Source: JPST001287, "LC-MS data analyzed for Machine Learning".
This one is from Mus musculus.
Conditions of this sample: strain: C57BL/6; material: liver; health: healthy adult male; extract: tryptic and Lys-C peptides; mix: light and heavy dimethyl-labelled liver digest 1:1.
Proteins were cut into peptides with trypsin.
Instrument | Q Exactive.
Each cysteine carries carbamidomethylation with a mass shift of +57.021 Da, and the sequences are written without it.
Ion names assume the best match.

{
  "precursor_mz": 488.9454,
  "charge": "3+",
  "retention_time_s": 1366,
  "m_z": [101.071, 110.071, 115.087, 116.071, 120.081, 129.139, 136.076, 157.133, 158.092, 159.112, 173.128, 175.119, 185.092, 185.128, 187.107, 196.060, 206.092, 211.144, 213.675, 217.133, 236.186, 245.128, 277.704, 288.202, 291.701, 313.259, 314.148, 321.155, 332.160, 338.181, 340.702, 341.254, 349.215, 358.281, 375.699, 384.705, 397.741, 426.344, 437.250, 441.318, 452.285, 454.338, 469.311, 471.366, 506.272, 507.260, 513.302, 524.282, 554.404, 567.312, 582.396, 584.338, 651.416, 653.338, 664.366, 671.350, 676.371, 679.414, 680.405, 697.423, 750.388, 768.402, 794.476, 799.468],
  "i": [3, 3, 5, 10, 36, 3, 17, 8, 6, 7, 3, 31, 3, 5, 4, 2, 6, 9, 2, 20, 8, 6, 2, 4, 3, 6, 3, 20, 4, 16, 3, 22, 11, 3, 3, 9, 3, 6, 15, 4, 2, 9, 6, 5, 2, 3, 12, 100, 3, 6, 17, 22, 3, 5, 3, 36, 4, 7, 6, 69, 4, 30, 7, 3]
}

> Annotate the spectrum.
y1 +R	175.119
y2 +Y	338.181
y3 +V	437.250
y4 +S	524.282
y5 +F	671.350
y6 +P	768.402
y6++	384.705
y11++	676.371
b2 +LA	185.128
b3 +K(me2)	341.254
b4 +L	454.338
b5 +Q	582.396
b5++	291.701
b6 +D	697.423
b6++	349.215
b7 +P	794.476
b7++	397.741
y1-NH3	158.092
y2-NH3	321.155
y4-H2O	506.272
y4-NH3	507.260
y5-H2O	653.338
y6-H2O	750.388
y6-H2O++	375.699
b6-H2O	679.414
b6-NH3++	340.702
a2	157.133
a3	313.259
a4	426.344
a5	554.404
int. SV-CO	159.112
int. SV	187.107
int. PF-CO	217.133
int. PF	245.128
int. PFS-H2O	314.148
int. PFS	332.160
int. AK(me2)LQ	469.311
int. K(me2)LQD	513.302
imm. Q	101.071
imm. F	120.081
imm. Y	136.076

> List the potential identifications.
LAK(me2)LQDPFSVYR, probability 90%

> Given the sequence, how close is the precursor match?
Theory gives m/z 488.9452; the error is then +0.5 ppm.

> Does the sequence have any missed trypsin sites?
No, none.